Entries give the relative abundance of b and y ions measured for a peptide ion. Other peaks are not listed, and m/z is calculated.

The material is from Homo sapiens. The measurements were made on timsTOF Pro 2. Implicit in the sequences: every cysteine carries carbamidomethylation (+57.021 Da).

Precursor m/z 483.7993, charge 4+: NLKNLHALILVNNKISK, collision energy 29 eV
234.145 : 29 (y2)
295.187 : 21 (y5^2)
347.229 : 13 (y3)
352.208 : 21 (y6^2)
356.229 : 24 (b3)
360.711 : 56 (b6^2)
396.230 : 87 (b7^2)
401.743 : 21 (y7^2)
452.772 : 100 (b8^2)
458.285 : 30 (y8^2)
470.272 : 13 (b4)
475.324 : 48 (y4)
509.314 : 20 (b9^2)
514.827 : 15 (y9^2)
565.856 : 22 (b10^2)
571.369 : 29 (y10^2)
583.356 : 79 (b5)
589.367 : 18 (y5)
606.887 : 22 (y11^2)
675.417 : 7 (y12^2)
703.410 : 45 (y6)
720.415 : 9 (b6)
729.433 : 11 (b13^2)
791.452 : 21 (b7)
793.480 : 16 (b14^2)
802.478 : 15 (y7)
853.028 : 17 (y15^2)
904.536 : 26 (b8)
915.562 : 20 (y8)
1017.620 : 13 (b9)
1028.646 : 8 (y9)
1130.704 : 6 (b10)
1141.730 : 9 (y10)
1212.767 : 9 (y11)

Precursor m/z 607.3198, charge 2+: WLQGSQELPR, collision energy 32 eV
272.172 : 48 (y2)
300.171 : 84 (b2)
385.256 : 39 (y3)
428.229 : 50 (b3)
485.251 : 58 (b4)
514.298 : 43 (y4)
572.283 : 43 (b5)
642.357 : 49 (y5)
729.389 : 10 (y6)
786.410 : 100 (y7)
829.384 : 7 (b7)
914.469 : 57 (y8)
942.468 : 36 (b8)
1027.553 : 43 (y9)
1039.521 : 37 (b9)

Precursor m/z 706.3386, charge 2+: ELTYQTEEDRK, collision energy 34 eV
303.214 : 13 (y2)
344.182 : 10 (b3)
418.241 : 28 (y3)
507.245 : 12 (b4)
547.283 : 27 (y4)
635.304 : 12 (b5)
676.326 : 48 (y5)
736.351 : 7 (b6)
777.374 : 100 (y6)
865.394 : 12 (b7)
905.432 : 98 (y7)
1068.496 : 55 (y8)
1109.463 : 11 (b9)
1169.543 : 43 (y9)
1282.627 : 5 (y10)

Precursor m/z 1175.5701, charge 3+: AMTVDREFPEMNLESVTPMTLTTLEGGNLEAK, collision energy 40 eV
218.150 : 68 (y2)
460.277 : 61 (y4)
574.320 : 44 (y5)
631.341 : 58 (y6)
654.292 : 65 (b11^2)
688.362 : 50 (y7)
711.313 : 53 (b12^2)
787.908 : 77 (y15^2)
803.372 : 49 (b7)
817.405 : 78 (y8)
838.432 : 90 (y16^2)
925.427 : 67 (b16^2)
931.482 : 48 (y18^2)
950.440 : 67 (b8)
975.950 : 59 (b17^2)
1031.537 : 59 (y10)
1132.584 : 41 (y11)
1140.521 : 54 (b20^2)
1176.535 : 11 (b10)
1197.063 : 37 (b21^2)
1239.609 : 67 (y23^2)
1245.668 : 86 (y12)
1354.653 : 34 (b24^2)
1574.809 : 100 (y15)
1675.857 : 9 (y16)

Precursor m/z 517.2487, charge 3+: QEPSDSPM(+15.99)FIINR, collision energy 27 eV
402.246 : 48 (y3)
453.747 : 53 (y7^2)
515.330 : 23 (y4)
644.252 : 58 (b6)
646.819 : 46 (y11^2)
662.398 : 100 (y5)
809.434 : 22 (y6)
888.340 : 30 (b8)
906.487 : 64 (y7)
993.519 : 38 (y8)

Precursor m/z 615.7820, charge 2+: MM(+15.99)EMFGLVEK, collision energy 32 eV
276.155 : 40 (y2)
279.083 : 63 (b2)
375.224 : 43 (y3)
408.126 : 77 (b3)
488.308 : 44 (y4)
539.166 : 42 (b4)
545.329 : 67 (y5)
692.398 : 78 (y6)
743.256 : 43 (b6)
823.438 : 57 (y7)
856.340 : 50 (b7)
952.481 : 100 (y8)
955.409 : 43 (b8)
1084.451 : 28 (b9)
1099.516 : 12 (y9)

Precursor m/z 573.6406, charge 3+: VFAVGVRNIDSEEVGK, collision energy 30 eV
204.134 : 2 (y2)
247.144 : 4 (b2)
303.203 : 4 (y3)
318.181 : 13 (b3)
417.250 : 3 (b4)
422.245 : 3 (b8^2)
432.245 : 4 (y4)
474.271 : 2 (b5)
536.301 : 2 (b10^2)
561.288 : 4 (y5)
573.340 : 2 (b6)
573.791 : 3 (y10^2)
579.817 : 2 (b11^2)
623.325 : 5 (y11^2)
644.338 : 2 (b12^2)
648.320 : 10 (y6)
651.836 : 34 (y12^2)
701.370 : 6 (y13^2)
708.859 : 1 (b13^2)
729.441 : 1 (b7)
736.889 : 100 (y14^2)
763.347 : 7 (y7)
810.423 : 32 (y15^2)
843.484 : 4 (b8)
876.431 : 2 (y8)
956.568 : 2 (b9)
990.474 : 3 (y9)
1071.595 : 1 (b10)
1146.575 : 1 (y10)
1245.643 : 1 (y11)
1287.669 : 1 (b12)
1302.665 : 2 (y12)
1401.733 : 1 (y13)
1416.712 : 2 (b13)

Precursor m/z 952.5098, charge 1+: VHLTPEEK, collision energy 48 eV
237.135 : 38 (b2)
350.219 : 33 (b3)
451.266 : 17 (b4)
502.251 : 100 (y4)
548.319 : 22 (b5)
603.298 : 37 (y5)
677.362 : 78 (b6)
716.383 : 50 (y6)
806.404 : 28 (b7)
853.441 : 49 (y7)

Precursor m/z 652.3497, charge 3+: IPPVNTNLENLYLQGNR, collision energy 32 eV
346.183 : 65 (y3)
407.265 : 58 (b4)
474.242 : 66 (y4)
521.308 : 23 (b5)
587.326 : 100 (y5)
736.399 : 94 (b7)
750.389 : 93 (y6)
849.483 : 67 (b8)
863.473 : 30 (y7)
921.479 : 39 (y16^2)
977.516 : 56 (y8)
978.525 : 38 (b9)
1092.568 : 27 (b10)
1106.559 : 66 (y9)
1205.652 : 38 (b11)
1548.776 : 19 (y13)

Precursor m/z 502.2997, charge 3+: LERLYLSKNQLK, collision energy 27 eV
260.197 : 16 (y2)
315.700 : 16 (y5^2)
338.195 : 18 (b5^2)
359.216 : 26 (y6^2)
388.255 : 19 (y3)
399.235 : 24 (b3)
415.758 : 18 (y7^2)
497.290 : 15 (y8^2)
502.298 : 33 (y4)
502.300 : 100 (b8^2)
512.319 : 21 (b4)
559.322 : 31 (b9^2)
623.351 : 8 (b10^2)
630.393 : 42 (y5)
631.883 : 32 (y10^2)
675.382 : 33 (b5)
679.893 : 15 (b11^2)
696.404 : 33 (y11^2)
717.425 : 43 (y6)
788.466 : 8 (b6)
830.509 : 26 (y7)
875.499 : 14 (b7)
993.573 : 6 (y8)
1003.594 : 3 (b8)
1117.636 : 13 (b9)
1245.695 : 16 (b10)

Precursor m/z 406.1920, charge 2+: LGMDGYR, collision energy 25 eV
338.182 : 7 (y2)
395.204 : 19 (y3)
417.180 : 10 (b4)
510.231 : 18 (y4)
641.271 : 32 (y5)
698.293 : 100 (y6)

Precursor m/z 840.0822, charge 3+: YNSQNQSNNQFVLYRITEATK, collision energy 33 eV
278.114 : 50 (b2)
597.348 : 43 (y10^2)
607.247 : 59 (b5)
670.882 : 21 (y11^2)
735.306 : 54 (b6)
848.954 : 47 (y14^2)
892.471 : 100 (y15^2)
956.500 : 29 (y16^2)
981.536 : 10 (y8)
1013.521 : 61 (y17^2)
1077.551 : 31 (y18^2)
1121.067 : 70 (y19^2)

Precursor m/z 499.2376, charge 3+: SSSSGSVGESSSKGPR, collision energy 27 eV
329.193 : 86 (y3)
452.728 : 54 (y9^2)
457.288 : 52 (y4)
502.262 : 100 (y10^2)
544.320 : 39 (y5)
545.778 : 82 (y11^2)
574.289 : 50 (y12^2)
592.257 : 47 (b7)
631.352 : 46 (y6)
661.297 : 62 (b15^2)
661.321 : 69 (y14^2)
704.837 : 72 (y15^2)
718.384 : 42 (y7)
778.321 : 48 (b9)
847.427 : 46 (y8)
904.448 : 40 (y9)
1090.549 : 42 (y11)
1147.570 : 8 (y12)

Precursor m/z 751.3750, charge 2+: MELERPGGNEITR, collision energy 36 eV
389.251 : 26 (y3)
503.217 : 100 (b4)
632.336 : 91 (y5)
659.318 : 39 (b5)
746.379 : 27 (y7)
843.432 : 26 (y8)
870.414 : 85 (b8)
1113.499 : 39 (b10)
1327.631 : 12 (b12)